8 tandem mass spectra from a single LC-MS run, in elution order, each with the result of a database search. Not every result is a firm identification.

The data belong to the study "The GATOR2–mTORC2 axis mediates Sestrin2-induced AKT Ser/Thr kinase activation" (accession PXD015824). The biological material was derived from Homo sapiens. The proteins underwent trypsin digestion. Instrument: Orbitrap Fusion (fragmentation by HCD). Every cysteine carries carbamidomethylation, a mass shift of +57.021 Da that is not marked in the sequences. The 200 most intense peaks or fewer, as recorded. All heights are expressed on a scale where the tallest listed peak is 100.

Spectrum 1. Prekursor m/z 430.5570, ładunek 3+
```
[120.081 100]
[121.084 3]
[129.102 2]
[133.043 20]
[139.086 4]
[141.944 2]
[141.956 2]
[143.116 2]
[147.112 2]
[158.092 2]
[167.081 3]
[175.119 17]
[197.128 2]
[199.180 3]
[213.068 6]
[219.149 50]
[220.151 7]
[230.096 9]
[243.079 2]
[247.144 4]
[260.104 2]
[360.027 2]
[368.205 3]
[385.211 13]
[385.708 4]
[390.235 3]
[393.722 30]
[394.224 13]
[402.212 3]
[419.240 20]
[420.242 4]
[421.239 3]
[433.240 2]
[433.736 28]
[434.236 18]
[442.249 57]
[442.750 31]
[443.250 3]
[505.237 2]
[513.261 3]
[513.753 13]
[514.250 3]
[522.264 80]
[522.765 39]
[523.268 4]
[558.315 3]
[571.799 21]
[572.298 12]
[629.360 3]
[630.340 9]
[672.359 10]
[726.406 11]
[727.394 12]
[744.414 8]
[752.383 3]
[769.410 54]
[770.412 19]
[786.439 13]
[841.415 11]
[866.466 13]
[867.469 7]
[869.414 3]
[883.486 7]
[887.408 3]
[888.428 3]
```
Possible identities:
1. FVCPPNRPFR [99%]
Intensity explained: 85%
Fragment annotation: {"120.081": "imm. F", "121.084": "imm. F iso1", "133.043": "imm. C(cam)", "158.092": "y1-NH3", "175.119": "y1", "219.149": "a2", "220.151": "a2 iso1", "247.144": "b2", "260.104": "VC internal", "368.205": "PNR internal", "385.211": "y6-NH3(2+)", "393.722": "y6(2+)", "394.224": "y6(2+) iso1", "402.212": "y3-NH3", "419.240": "y3", "420.242": "y3 iso1", "433.736": "y7-NH3(2+)", "434.236": "y7-NH3(2+) iso1", "442.249": "y7(2+)", "442.750": "y7(2+) iso1", "443.250": "y7(2+) iso2", "513.753": "y8-NH3(2+)", "514.250": "y8-NH3(2+) iso1", "522.264": "y8(2+)", "522.765": "y8(2+) iso1", "523.268": "y8(2+) iso2", "558.315": "y4-NH3", "571.799": "y9(2+)", "572.298": "y9(2+) iso1", "672.359": "y5-NH3", "769.410": "y6-NH3", "770.412": "y6-NH3 iso1", "786.439": "y6", "866.466": "y7-NH3", "867.469": "y7-NH3 iso1", "883.486": "y7"}

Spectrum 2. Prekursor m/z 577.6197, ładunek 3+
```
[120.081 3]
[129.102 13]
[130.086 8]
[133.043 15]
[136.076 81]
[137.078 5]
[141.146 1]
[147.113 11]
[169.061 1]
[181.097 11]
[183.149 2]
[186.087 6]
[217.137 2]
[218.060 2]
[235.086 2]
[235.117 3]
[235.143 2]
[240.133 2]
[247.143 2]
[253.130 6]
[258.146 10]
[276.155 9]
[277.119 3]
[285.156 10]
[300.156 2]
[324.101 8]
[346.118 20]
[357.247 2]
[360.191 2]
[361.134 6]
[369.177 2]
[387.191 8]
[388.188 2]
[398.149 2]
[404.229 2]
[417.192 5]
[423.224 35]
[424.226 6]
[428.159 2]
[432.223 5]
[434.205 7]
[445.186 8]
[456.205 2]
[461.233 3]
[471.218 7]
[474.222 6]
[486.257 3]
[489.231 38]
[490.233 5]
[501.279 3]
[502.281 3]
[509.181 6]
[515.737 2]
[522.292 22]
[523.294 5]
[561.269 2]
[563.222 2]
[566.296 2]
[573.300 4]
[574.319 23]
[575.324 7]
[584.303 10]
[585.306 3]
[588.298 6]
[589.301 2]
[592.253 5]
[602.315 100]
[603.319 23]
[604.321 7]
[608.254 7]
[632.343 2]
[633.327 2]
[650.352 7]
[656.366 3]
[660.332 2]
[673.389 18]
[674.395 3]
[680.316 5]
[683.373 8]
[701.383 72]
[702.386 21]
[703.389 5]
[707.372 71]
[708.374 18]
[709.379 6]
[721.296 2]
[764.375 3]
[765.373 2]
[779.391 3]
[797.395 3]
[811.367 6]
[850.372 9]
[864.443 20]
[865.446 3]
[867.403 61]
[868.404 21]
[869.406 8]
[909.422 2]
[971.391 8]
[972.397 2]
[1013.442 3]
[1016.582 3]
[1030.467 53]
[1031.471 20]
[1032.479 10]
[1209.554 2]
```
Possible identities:
1. KSSGEIVYCGQVFEK [99%]
Intensity explained: 87%
Fragment annotation: {"120.081": "imm. F", "129.102": "y1-H2O", "130.086": "y1-NH3", "133.043": "imm. C(cam)", "136.076": "imm. Y", "137.078": "imm. Y iso1", "147.113": "y1", "186.087": "GQ internal", "218.060": "CG internal", "247.143": "VF internal", "258.146": "y2-H2O", "276.155": "y2", "277.119": "FE internal", "285.156": "b3-H2O", "300.156": "GEI internal", "324.101": "YC internal", "346.118": "CGQ internal", "360.191": "b4", "361.134": "SSGE internal", "423.224": "y3", "424.226": "y3 iso1", "432.223": "GQVF internal", "434.205": "y7(2+)", "445.186": "CGQV internal", "461.233": "a5", "471.218": "b5-H2O", "489.231": "b5", "490.233": "b5 iso1", "509.181": "YCGQ internal", "515.737": "y8(2+)", "522.292": "y4", "523.294": "y4 iso1", "574.319": "a6", "575.324": "a6 iso1", "584.303": "b6-H2O", "585.306": "b6-H2O iso1", "602.315": "b6", "603.319": "b6 iso1", "604.321": "b6 iso2", "632.343": "y5-H2O", "633.327": "y5-NH3", "650.352": "y5", "673.389": "a7", "674.395": "a7 iso1", "683.373": "b7-H2O", "701.383": "b7", "702.386": "b7 iso1", "703.389": "b7 iso2", "707.372": "y6", "708.374": "y6 iso1", "709.379": "y6 iso2", "850.372": "y7-NH3", "864.443": "b8", "865.446": "b8 iso1", "867.403": "y7", "868.404": "y7 iso1", "869.406": "y7 iso2", "1013.442": "y8-NH3", "1030.467": "y8", "1031.471": "y8 iso1", "1032.479": "y8 iso2", "1209.554": "b11"}

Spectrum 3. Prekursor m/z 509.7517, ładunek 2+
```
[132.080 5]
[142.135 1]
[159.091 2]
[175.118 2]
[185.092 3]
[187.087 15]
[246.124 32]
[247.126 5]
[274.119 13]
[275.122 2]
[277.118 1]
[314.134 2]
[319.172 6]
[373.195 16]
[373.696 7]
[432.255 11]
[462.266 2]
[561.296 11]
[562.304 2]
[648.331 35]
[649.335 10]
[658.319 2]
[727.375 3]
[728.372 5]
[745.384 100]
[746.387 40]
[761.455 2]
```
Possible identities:
1. SWPSELGSR [99%]
Intensity explained: 90%
Fragment annotation: {"159.091": "imm. W", "175.118": "y1", "185.092": "PS internal", "246.124": "a2", "247.126": "a2 iso1", "274.119": "b2", "275.122": "b2 iso1", "314.134": "PSE internal", "319.172": "y3", "373.195": "y7(2+)", "373.696": "y7(2+) iso1", "432.255": "y4", "561.296": "y5", "562.304": "y5 iso1", "648.331": "y6", "649.335": "y6 iso1", "727.375": "y7-H2O", "745.384": "y7", "746.387": "y7 iso1"}

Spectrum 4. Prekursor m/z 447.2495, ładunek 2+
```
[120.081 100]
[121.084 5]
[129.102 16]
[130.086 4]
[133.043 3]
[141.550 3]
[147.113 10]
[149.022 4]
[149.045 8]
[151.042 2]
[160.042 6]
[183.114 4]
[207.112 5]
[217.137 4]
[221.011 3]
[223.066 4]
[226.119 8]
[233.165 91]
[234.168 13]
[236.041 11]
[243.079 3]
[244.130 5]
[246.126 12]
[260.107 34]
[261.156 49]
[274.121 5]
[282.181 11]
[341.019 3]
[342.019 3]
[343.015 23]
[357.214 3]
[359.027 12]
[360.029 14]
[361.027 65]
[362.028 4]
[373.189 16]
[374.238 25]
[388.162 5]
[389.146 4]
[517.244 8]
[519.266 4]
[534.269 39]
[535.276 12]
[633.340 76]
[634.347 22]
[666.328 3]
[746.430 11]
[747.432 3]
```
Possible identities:
1. FIVCLNK [99%]
Intensity explained: 71%
Fragment annotation: {"120.081": "imm. F", "121.084": "imm. F iso1", "129.102": "y1-H2O", "130.086": "y1-NH3", "133.043": "imm. C(cam)", "147.113": "y1", "233.165": "a2", "234.168": "a2 iso1", "244.130": "y2-NH3", "246.126": "CL-CO internal", "260.107": "VC internal", "261.156": "b2", "274.121": "CL internal", "357.214": "y3-NH3", "373.189": "IVC internal", "374.238": "y3", "388.162": "CLN internal", "517.244": "y4-NH3", "534.269": "y4", "535.276": "y4 iso1", "633.340": "b5", "634.347": "b5 iso1"}

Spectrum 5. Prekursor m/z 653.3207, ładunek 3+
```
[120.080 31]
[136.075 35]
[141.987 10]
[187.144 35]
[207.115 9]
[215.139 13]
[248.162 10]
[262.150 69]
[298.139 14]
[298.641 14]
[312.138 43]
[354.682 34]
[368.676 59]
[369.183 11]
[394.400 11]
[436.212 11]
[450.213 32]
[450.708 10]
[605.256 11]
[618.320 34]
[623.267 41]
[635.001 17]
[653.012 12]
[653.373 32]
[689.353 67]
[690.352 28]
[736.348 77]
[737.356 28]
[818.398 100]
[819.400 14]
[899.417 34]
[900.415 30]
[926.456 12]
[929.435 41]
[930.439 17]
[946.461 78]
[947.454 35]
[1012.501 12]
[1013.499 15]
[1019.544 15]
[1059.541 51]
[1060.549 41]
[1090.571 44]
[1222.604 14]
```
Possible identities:
1. HGGHSFIYLQEALQDSR [99%]
Intensity explained: 74%
Fragment annotation: {"120.080": "imm. F", "136.075": "imm. Y", "262.150": "y2", "312.138": "b6(2+)", "368.676": "b7(2+)", "450.213": "b8(2+)", "605.256": "b6-H2O", "618.320": "y5", "623.267": "b6", "689.353": "y6", "690.352": "y6 iso1", "736.348": "b7", "737.356": "b7 iso1", "818.398": "y7", "819.400": "y7 iso1", "899.417": "b8", "900.415": "b8 iso1", "929.435": "y8-NH3", "930.439": "y8-NH3 iso1", "946.461": "y8", "1012.501": "b9", "1013.499": "b9 iso1", "1059.541": "y9", "1060.549": "y9 iso1", "1222.604": "y10"}

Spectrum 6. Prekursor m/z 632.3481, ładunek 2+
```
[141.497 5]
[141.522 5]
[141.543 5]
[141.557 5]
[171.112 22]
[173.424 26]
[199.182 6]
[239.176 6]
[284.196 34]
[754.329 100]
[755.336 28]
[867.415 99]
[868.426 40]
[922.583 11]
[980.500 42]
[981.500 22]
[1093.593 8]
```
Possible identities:
1. VALLIGNMNYR [90%]
Intensity explained: 85%
Fragment annotation: {"171.112": "b2", "284.196": "b3", "754.329": "y6", "755.336": "y6 iso1", "867.415": "y7", "868.426": "y7 iso1", "980.500": "y8", "981.500": "y8 iso1", "1093.593": "y9"}

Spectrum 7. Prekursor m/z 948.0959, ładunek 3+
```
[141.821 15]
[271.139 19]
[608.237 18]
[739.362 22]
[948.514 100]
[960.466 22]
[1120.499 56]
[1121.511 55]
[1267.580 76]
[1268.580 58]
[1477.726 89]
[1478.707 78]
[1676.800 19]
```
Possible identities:
1. NGVAQCFTAQCQPLFCNQDETVVR [60%]
Fragment annotation: {"271.139": "b3", "739.362": "y12(2+)", "960.466": "y8", "1120.499": "y9", "1121.511": "y9 iso1", "1267.580": "y10", "1268.580": "y10 iso1", "1477.726": "y12"}

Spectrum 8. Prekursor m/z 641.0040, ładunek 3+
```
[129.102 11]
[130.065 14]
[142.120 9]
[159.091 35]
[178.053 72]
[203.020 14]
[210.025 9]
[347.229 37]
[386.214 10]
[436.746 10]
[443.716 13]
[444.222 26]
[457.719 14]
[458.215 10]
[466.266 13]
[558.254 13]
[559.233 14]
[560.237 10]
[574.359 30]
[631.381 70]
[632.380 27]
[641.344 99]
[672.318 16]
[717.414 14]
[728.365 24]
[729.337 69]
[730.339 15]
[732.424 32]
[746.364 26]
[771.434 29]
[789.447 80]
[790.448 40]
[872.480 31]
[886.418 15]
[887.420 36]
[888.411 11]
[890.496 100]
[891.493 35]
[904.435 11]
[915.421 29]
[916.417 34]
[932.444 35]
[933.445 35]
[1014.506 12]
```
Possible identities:
1. QFYHLGWVTGTGGGISLK [90%]
Intensity explained: 70%
Fragment annotation: {"129.102": "y1-H2O", "159.091": "imm. W", "347.229": "y3", "436.746": "y10-H2O(2+)", "444.222": "GWVT internal", "457.719": "b7-H2O(2+)", "558.254": "b4-H2O", "559.233": "b4-NH3", "560.237": "b4-NH3 iso1", "574.359": "y6", "631.381": "y7", "632.380": "y7 iso1", "672.318": "b5-NH3", "729.337": "b6-NH3", "730.339": "b6-NH3 iso1", "732.424": "y8", "746.364": "b6", "771.434": "y9-H2O", "789.447": "y9", "790.448": "y9 iso1", "872.480": "y10-H2O", "890.496": "y10", "891.493": "y10 iso1", "915.421": "b7-NH3", "916.417": "b7-NH3 iso1", "932.444": "b7", "933.445": "b7 iso1"}